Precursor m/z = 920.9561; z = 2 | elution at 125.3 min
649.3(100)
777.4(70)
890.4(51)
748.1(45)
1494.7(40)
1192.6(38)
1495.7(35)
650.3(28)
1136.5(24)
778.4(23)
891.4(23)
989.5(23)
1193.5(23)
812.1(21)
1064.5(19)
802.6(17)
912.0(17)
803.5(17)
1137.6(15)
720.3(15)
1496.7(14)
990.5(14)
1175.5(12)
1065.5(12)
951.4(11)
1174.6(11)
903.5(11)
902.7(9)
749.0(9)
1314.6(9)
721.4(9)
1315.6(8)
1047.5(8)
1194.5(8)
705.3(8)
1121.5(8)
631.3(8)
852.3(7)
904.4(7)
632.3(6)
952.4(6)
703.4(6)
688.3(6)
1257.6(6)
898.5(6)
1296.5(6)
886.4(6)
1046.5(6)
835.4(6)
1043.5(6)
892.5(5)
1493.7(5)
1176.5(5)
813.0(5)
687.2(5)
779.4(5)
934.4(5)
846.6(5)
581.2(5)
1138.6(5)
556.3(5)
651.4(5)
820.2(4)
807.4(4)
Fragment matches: y_6 (649.3), y_7 +A (720.3), y_8 +G (777.4), y_9 +L (890.4), y_10 +V (989.5), y_11 +F (1136.5), y_14 +PNF (1494.7), y_14^2 (748.1), y_15^2 +Q (812.1), b_6 (705.3), b_7 +F (852.3), b_8 +V (951.4), b_9 +L (1064.5), b_10 +G (1121.5), b_11 +A (1192.6), b_14 +PGF (1493.7), y_6-H2O (631.3), b_6-H2O (687.2), b_6-NH3 (688.3), b_7-NH3 (835.4), b_8-NH3 (934.4), b_9-H2O (1046.5), b_9-NH3 (1047.5), b_11-H2O (1174.6), b_11-NH3 (1175.5), p-H2O^2 (912.0), y_6 iso1 (650.3), y_7 iso1 (721.4), y_8 iso1 (778.4), y_9 iso1 (891.4), b_8 iso1 (952.4), y_10 iso1 (990.5), b_9 iso1 (1065.5), y_11 iso1 (1137.6), b_11-NH3 iso1 (1176.5), b_11 iso1 (1193.5), y_14 iso1 (1495.7)
Best match: MSQPNFFVLGAPGFSNK 0.99
Modified residues: none
Chemical formula: C85H125N21O23S
Calculated mass: 1839.8978 Da
Error: -0.1 ppm
Share of listed intensity explained: 79%
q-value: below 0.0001
Observed mass: 1839.898 Da
Order taken from the database: M1-S2, P4-F6, P12-F14, S15-K17

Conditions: Species of origin: Magallana gigas. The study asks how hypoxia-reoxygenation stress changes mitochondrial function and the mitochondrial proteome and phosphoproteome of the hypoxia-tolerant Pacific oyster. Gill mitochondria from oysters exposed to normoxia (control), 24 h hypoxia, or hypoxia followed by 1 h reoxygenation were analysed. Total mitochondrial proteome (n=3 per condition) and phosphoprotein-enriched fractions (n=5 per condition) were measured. Sample conditions: material: gill mitochondria; extract: phosphoprotein-enriched mitochondrial proteins. Protease: trypsin. Fragmentation by CID. Low-resolution MS/MS; allow 0.5 m/z on fragment masses.